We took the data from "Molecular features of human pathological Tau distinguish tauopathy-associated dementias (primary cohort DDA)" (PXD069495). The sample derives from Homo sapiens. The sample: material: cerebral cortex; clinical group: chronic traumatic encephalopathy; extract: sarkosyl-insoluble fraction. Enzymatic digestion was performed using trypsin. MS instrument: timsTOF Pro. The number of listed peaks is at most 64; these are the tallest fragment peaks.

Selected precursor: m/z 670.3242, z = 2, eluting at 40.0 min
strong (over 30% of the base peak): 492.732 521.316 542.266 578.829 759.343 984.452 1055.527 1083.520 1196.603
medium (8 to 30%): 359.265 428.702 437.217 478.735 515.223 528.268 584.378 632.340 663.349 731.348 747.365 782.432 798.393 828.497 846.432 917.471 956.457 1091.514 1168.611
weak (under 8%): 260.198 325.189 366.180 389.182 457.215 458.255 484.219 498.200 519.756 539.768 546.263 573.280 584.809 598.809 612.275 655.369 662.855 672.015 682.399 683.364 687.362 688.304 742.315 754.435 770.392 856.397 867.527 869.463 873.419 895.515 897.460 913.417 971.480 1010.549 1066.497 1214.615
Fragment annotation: 632.340: y5+ | 747.365: y6+ +D | 846.432: y7+ +V | 917.471: y8+ +A | 1091.514: y9+ +C[Propionamide] | 546.263: y9++
Sequences that fit:
1. FTC[Propionamide]AVDTENIR, 0.80
2. something else, 0.20
Observed mass: 1338.634 Da